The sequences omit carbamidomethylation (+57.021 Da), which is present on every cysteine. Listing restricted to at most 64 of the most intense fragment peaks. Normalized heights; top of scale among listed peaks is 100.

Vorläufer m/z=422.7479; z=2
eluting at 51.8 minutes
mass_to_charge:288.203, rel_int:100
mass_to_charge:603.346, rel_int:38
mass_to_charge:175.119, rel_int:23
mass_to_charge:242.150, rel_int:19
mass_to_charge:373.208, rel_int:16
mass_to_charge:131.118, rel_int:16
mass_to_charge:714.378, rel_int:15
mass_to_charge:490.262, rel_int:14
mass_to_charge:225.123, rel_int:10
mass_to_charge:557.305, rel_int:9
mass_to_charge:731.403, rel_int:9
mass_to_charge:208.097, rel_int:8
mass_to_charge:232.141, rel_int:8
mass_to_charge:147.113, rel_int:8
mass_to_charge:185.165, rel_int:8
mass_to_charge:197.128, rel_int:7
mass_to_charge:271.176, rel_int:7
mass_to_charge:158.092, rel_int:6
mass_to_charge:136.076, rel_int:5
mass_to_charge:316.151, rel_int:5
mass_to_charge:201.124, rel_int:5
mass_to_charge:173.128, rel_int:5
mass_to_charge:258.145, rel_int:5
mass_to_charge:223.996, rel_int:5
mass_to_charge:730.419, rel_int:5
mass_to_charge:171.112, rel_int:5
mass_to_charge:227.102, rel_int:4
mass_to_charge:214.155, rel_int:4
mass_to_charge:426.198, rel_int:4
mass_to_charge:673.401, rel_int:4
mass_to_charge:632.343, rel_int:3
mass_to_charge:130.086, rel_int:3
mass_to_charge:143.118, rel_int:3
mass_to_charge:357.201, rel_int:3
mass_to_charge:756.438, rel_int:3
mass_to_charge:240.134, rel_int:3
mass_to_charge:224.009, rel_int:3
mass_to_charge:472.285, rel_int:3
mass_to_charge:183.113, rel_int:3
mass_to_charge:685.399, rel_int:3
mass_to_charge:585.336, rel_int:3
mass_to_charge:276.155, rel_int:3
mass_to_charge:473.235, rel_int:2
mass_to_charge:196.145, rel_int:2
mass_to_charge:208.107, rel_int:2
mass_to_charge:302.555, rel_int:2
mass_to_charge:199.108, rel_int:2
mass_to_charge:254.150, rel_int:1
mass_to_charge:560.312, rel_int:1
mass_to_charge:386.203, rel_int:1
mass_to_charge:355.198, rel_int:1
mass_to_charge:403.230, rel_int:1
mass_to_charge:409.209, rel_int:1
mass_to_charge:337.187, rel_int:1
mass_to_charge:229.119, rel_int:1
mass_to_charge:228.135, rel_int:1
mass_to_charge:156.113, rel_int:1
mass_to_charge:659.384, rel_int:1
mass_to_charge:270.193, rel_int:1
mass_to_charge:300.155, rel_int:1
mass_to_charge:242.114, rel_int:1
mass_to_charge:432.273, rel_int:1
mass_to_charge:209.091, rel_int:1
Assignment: LQISDIR (confidence 0.99)
PTMs: none; Molecular formula: C36H65N11O12; Theoretical neutral mass: 843.4814 Da; Precursor error: -0.2 ppm; Cleavages seen: 6 of 6; Source protein: cysteine-S-conjugate beta-lyase (KK1_032061, A0A151RUY6); Protein positions: 154-160; Neutral mass: 843.481 Da; Order taken from the database: none
Explained peaks:
mass_to_charge:288.203, rel_int:100, assignment:y2
mass_to_charge:603.346, rel_int:38, assignment:y5
mass_to_charge:175.119, rel_int:23, assignment:y1
mass_to_charge:242.150, rel_int:19, assignment:b2
mass_to_charge:373.208, rel_int:16, assignment:none
mass_to_charge:131.118, rel_int:16, assignment:none
mass_to_charge:714.378, rel_int:15, assignment:y6-NH3
mass_to_charge:490.262, rel_int:14, assignment:y4
mass_to_charge:225.123, rel_int:10, assignment:b2-NH3
mass_to_charge:557.305, rel_int:9, assignment:none
mass_to_charge:731.403, rel_int:9, assignment:y6
mass_to_charge:208.097, rel_int:8, assignment:none
mass_to_charge:232.141, rel_int:8, assignment:none
mass_to_charge:147.113, rel_int:8, assignment:none
mass_to_charge:185.165, rel_int:8, assignment:none
mass_to_charge:197.128, rel_int:7, assignment:none
mass_to_charge:271.176, rel_int:7, assignment:y2-NH3
mass_to_charge:158.092, rel_int:6, assignment:y1-NH3
mass_to_charge:136.076, rel_int:5, assignment:none
mass_to_charge:316.151, rel_int:5, assignment:ISD internal
mass_to_charge:201.124, rel_int:5, assignment:IS internal
mass_to_charge:173.128, rel_int:5, assignment:IS-CO internal
mass_to_charge:258.145, rel_int:5, assignment:none
mass_to_charge:223.996, rel_int:5, assignment:none
mass_to_charge:730.419, rel_int:5, assignment:none
mass_to_charge:171.112, rel_int:5, assignment:none
mass_to_charge:227.102, rel_int:4, assignment:none
mass_to_charge:214.155, rel_int:4, assignment:a2
mass_to_charge:426.198, rel_int:4, assignment:none
mass_to_charge:673.401, rel_int:4, assignment:none
mass_to_charge:632.343, rel_int:3, assignment:none
mass_to_charge:130.086, rel_int:3, assignment:none
mass_to_charge:143.118, rel_int:3, assignment:none
mass_to_charge:357.201, rel_int:3, assignment:y6-H2O++
mass_to_charge:756.438, rel_int:3, assignment:none
mass_to_charge:240.134, rel_int:3, assignment:none
mass_to_charge:224.009, rel_int:3, assignment:none
mass_to_charge:472.285, rel_int:3, assignment:none
mass_to_charge:183.113, rel_int:3, assignment:IS-H2O internal
mass_to_charge:685.399, rel_int:3, assignment:none
mass_to_charge:585.336, rel_int:3, assignment:y5-H2O
mass_to_charge:276.155, rel_int:3, assignment:none
mass_to_charge:473.235, rel_int:2, assignment:y4-NH3
mass_to_charge:196.145, rel_int:2, assignment:none
mass_to_charge:208.107, rel_int:2, assignment:none
mass_to_charge:302.555, rel_int:2, assignment:none
mass_to_charge:199.108, rel_int:2, assignment:none
mass_to_charge:254.150, rel_int:1, assignment:none
mass_to_charge:560.312, rel_int:1, assignment:none
mass_to_charge:386.203, rel_int:1, assignment:y3-NH3
mass_to_charge:355.198, rel_int:1, assignment:none
mass_to_charge:403.230, rel_int:1, assignment:y3
mass_to_charge:409.209, rel_int:1, assignment:none
mass_to_charge:337.187, rel_int:1, assignment:none
mass_to_charge:229.119, rel_int:1, assignment:DI internal
mass_to_charge:228.135, rel_int:1, assignment:none
mass_to_charge:156.113, rel_int:1, assignment:none
mass_to_charge:659.384, rel_int:1, assignment:none
mass_to_charge:270.193, rel_int:1, assignment:y2-H2O
mass_to_charge:300.155, rel_int:1, assignment:none
mass_to_charge:242.114, rel_int:1, assignment:none
mass_to_charge:432.273, rel_int:1, assignment:none
mass_to_charge:209.091, rel_int:1, assignment:none

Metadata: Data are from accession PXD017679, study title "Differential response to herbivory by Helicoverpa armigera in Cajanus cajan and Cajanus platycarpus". The sample comes from Cajanus cajan. Proteins were digested with trypsin. Measured on Q Exactive HF.